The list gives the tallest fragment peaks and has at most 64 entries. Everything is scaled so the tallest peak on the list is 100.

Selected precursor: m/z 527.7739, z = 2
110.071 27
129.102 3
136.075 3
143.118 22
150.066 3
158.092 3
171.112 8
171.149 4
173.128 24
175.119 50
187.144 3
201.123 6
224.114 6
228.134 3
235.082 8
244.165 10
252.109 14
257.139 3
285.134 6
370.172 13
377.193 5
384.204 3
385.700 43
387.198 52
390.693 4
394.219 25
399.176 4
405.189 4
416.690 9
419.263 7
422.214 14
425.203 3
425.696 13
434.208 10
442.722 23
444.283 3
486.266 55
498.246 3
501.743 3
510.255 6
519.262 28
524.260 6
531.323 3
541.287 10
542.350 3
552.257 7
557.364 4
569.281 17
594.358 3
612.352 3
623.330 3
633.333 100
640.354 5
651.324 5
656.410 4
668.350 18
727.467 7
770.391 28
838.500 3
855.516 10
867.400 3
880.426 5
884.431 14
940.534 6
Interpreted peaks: y_1+ +R 175.119; y_3+ +PD 387.198; y_4+ +V 486.266; y_5+ +F 633.333; y_6+ +H 770.391; y_6++ 385.700; y_7+ +N 884.431; y_7++ 442.722; b_2+ +GL 171.112; b_4+ +NH 422.214; b_5+ +F 569.281; b_6+ +V 668.350; b_8+ +PD 880.426; y_1-NH3+ 158.092; y_3-NH3+ 370.172; y_7-NH3++ 434.208; b_4-NH3+ 405.189; b_5-NH3+ 552.257; b_6-NH3+ 651.324; a_2+ 143.118; a_4+ 394.219; a_5+ 541.287; a_6+ 640.354; precursor-NH3++ 519.262; NH-CO internal 224.114; LN internal 228.134; NH internal 252.109; HF-CO internal 257.139; HF internal 285.134; HFV internal 384.204; NHF internal 399.176; NHFV internal 498.246; immonium H 110.071
Shortlist:
1. GLNHFVPDR (confidence 99%)
PTMs: none | Molecular formula: C47H71N15O13 | Calculated mass: 1053.5356 Da | Precursor mass error: -2.2 ppm | Bond coverage: 6 of 8 | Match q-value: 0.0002 | Taxon: Homo sapiens | Residues whose order the peaks leave open: G1-L2, P7-D8

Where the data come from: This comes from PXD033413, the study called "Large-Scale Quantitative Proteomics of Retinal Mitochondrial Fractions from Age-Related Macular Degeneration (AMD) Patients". Taxonomy: Homo sapiens. Conditions of this sample: material: retinal pigment epithelium, organelle-enriched fraction; clinical group: early AMD (Minnesota Grading System stage 2). Proteins were cut into peptides with trypsin. Mass spectrometer: Orbitrap Fusion Lumos.